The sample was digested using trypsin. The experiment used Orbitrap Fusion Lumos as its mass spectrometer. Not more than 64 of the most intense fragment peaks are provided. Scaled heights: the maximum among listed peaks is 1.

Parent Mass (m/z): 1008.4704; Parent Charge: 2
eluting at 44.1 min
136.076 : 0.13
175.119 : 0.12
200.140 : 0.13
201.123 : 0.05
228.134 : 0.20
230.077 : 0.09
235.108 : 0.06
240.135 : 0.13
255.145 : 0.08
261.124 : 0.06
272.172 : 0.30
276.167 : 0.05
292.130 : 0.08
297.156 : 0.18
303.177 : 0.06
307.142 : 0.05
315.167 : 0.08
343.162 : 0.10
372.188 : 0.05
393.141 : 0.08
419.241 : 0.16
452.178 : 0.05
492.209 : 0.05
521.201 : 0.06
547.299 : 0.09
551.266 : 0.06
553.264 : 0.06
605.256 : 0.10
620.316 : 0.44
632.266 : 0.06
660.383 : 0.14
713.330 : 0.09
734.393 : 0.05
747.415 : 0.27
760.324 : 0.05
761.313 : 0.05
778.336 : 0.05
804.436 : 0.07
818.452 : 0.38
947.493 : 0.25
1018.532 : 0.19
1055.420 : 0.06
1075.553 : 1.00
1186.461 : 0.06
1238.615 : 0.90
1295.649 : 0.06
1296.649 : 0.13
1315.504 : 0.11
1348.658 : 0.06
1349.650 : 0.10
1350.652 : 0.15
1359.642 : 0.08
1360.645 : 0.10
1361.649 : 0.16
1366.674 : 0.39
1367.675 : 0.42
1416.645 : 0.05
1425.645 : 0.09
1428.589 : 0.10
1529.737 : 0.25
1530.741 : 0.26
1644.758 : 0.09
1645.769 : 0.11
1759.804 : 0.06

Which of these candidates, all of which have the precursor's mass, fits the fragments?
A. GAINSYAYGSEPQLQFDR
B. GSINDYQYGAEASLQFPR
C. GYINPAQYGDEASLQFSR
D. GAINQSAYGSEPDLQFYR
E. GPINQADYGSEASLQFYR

GSINDYQYGAEASLQFPR, option B.

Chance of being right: 99%
Assignments: 136.076 [immonium Y]; 175.119 [y1]; 200.140 [internal IN-CO]; 201.123 [internal SI]; 228.134 [internal IN]; 230.077 [internal ND]; 240.135 [b3-H2O]; 255.145 [y2-NH3]; 272.172 [y2]; 292.130 [internal YQ]; 297.156 [internal SIN-H2O]; 315.167 [internal SIN]; 343.162 [internal IND]; 372.188 [b4]; 393.141 [internal NDY]; 419.241 [y3]; 521.201 [internal NDYQ]; 547.299 [y4]; 632.266 [b6-H2O]; 660.383 [y5]; 747.415 [y6]; 760.324 [b7-H2O]; 761.313 [b7-NH3]; 778.336 [b7]; 818.452 [y7]; 947.493 [y8]; 1018.532 [y9]; 1075.553 [y10]; 1238.615 [y11]; 1348.658 [y12-H2O]; 1349.650 [y12-NH3]; 1350.652 [y12-NH3 M+1]; 1366.674 [y12]; 1367.675 [y12 M+1]; 1529.737 [y13]; 1530.741 [y13 M+1]; 1644.758 [y14]; 1645.769 [y14 M+1]